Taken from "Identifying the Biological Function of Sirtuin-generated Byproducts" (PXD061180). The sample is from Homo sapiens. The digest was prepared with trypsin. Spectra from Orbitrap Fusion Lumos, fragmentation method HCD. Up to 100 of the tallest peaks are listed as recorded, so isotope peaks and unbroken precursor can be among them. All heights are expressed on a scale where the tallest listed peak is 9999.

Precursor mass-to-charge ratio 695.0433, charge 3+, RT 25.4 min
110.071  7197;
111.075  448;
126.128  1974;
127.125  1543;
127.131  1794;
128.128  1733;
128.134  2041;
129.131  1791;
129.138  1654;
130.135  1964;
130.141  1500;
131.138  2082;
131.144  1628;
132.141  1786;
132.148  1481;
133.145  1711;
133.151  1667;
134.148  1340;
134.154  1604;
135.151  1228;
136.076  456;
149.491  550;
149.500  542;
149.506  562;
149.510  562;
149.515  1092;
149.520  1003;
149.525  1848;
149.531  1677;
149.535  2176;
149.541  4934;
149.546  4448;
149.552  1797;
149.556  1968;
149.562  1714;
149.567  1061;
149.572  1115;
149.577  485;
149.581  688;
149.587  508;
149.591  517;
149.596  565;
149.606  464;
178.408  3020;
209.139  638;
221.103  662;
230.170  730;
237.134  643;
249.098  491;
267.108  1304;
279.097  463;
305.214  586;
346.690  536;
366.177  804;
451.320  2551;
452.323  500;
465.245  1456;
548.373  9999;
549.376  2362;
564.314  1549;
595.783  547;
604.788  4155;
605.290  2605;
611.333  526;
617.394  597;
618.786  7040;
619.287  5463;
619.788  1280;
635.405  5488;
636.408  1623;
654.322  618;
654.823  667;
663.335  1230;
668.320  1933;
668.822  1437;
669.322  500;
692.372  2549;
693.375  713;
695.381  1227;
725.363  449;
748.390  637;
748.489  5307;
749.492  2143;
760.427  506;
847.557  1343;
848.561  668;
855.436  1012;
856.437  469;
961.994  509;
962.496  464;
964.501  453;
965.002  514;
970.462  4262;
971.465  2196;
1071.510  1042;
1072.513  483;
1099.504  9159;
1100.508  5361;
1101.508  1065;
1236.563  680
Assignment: [+304.2071]-C[+57.0215]VQYDEHVISPK[+304.2071] [very strong]
Calculated mass: 2082.1065 Da; Error: +0.8 ppm; Intensity explained: 71%; Cleavages seen: 11 of 11; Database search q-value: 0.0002; Protein: Glucocorticoid modulatory element-binding protein 2 (GMEB2, Q9UKD1); Location: 117-128; Organism: Homo sapiens; Measured neutral mass: 2082.108 Da; Order taken from the database: none
Peaks accounted for: 548.373 -> y2 | 1099.504 -> b6 | 110.071 -> immonium H | 618.786 -> b7²⁺ | 635.405 -> y3 | 619.287 -> b7²⁺ iso1 | 1100.508 -> b6 iso1 | 748.489 -> y4 | 970.462 -> b5 | 451.320 -> y1 | 692.372 -> b3 | 549.376 -> y2 iso1 | 971.465 -> b5 iso1 | 749.492 -> y4 iso1 | 131.138 -> reporter ion | 128.134 -> reporter ion | 126.128 -> reporter ion | 130.135 -> reporter ion | 668.320 -> b8²⁺ | 127.131 -> reporter ion | 129.131 -> reporter ion | 132.141 -> reporter ion | 128.128 -> reporter ion | 133.145 -> reporter ion | 133.151 -> reporter ion | 129.138 -> reporter ion | 131.144 -> reporter ion | 636.408 -> y3 iso1 | 134.154 -> reporter ion | 564.314 -> b2 | 127.125 -> reporter ion | 130.141 -> reporter ion | 132.148 -> reporter ion | 465.245 -> b1 | 668.822 -> b8²⁺ iso1 | 847.557 -> y5 | 134.148 -> reporter ion | 267.108 -> int EH | 619.788 -> b7²⁺ iso2 | 135.151 -> reporter ion | 1101.508 -> b6 iso2 | 1071.510 -> a6 | 855.436 -> b4 | 366.177 -> int EHV | 693.375 -> b3 iso1 | 1236.563 -> b7 | 848.561 -> y5 iso1 | 237.134 -> int HV | 209.139 -> int HV-CO | 617.394 -> y3-H2O | 305.214 -> cleaved tag | 669.322 -> b8²⁺ iso2 | 452.323 -> y1 iso1 | 249.098 -> int EH-H2O | 1072.513 -> a6 iso1 | 856.437 -> b4 iso1 | 279.097 -> int YD | 136.076 -> immonium Y | 111.075 -> immonium H iso1